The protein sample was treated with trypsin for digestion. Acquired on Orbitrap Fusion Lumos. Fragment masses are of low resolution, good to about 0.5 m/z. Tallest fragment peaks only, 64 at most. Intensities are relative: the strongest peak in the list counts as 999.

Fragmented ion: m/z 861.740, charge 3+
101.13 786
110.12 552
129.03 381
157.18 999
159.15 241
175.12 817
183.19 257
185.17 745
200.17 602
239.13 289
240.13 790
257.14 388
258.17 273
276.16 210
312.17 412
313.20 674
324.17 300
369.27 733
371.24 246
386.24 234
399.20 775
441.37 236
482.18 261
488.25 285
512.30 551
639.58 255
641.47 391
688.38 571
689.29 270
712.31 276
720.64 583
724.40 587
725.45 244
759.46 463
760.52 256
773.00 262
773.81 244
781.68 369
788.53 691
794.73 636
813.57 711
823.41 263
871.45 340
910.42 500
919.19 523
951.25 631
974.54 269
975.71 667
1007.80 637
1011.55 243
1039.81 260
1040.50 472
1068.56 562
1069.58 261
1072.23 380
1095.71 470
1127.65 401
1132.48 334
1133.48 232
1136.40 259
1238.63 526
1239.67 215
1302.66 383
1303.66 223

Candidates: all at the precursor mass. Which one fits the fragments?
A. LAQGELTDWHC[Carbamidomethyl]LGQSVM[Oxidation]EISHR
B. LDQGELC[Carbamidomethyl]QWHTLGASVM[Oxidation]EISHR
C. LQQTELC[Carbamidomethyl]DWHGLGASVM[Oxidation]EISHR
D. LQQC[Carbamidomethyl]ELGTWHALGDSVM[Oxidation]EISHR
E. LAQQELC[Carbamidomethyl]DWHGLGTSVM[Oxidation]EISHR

The peptide is LAQQELC[Carbamidomethyl]DWHGLGTSVM[Oxidation]EISHR (E). Matched b and y ions stand at 12 for A, 10 for B, 10 for C, 10 for D and 20 for E.

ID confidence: confident, 99%
Matched peaks:
mz,ion
110.12,H immonium
157.18,a2
159.15,W immonium
175.12,y1
185.17,b2
200.17,y3(2+)
312.17,y2
313.20,b3
399.20,y3
441.37,b4
512.30,y4
641.47,y5 or b10(2+)
720.64,y13(2+)
788.53,y6
813.57,y14(2+)
951.25,y16(2+)
974.54,y8
1007.80,y17(2+)
1072.23,y18(2+)
1132.48,y10
1133.48,y10 isotope
1136.40,b20(2+) or y19(2+)
1302.66,y12
1303.66,y12 isotope